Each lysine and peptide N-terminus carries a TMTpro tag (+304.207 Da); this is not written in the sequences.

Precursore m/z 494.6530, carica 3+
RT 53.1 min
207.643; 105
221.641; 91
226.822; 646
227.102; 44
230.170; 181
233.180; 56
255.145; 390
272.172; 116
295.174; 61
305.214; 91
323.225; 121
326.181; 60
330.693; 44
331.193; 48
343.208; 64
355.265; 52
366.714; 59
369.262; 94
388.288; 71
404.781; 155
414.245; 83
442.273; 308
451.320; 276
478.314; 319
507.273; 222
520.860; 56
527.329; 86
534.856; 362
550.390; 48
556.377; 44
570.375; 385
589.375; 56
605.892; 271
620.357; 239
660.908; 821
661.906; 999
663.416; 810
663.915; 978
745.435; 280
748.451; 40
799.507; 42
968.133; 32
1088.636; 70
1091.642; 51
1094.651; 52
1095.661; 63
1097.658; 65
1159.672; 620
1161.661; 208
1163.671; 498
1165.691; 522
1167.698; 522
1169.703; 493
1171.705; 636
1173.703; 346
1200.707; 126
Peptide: KAFIAAPR, probability 0.99
PTMs: only the fixed ones; Formula: C57[13C]14H118N14[15N]4O15; Cleavages seen: 6 of 7; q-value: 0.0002; Species: Bdellovibrio bacteriovorus; Residues whose order the peaks leave open: P7-R8
Annotated peaks: y2-NH3 255.145 | y2 272.172 | intact tag 305.214 | y3-NH3 326.181 | y3 343.208 | b1++ 369.262 | b2++ 404.781 | y4 414.245 | b3++ 478.314 | y5 527.329 | b4++ 534.856 | b5++ 570.375 | b6++ 605.892 | y7 745.435

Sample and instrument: The sample derives from Bdellovibrio bacteriovorus HD100. Experimental condition: strain: HD100 and K-12 MG1655; material: cell pellet; genotype: wild type; medium: Ca/HEPES buffer. The peptides come from proteins digested with trypsin. Instrument for these spectra: Orbitrap Fusion Lumos.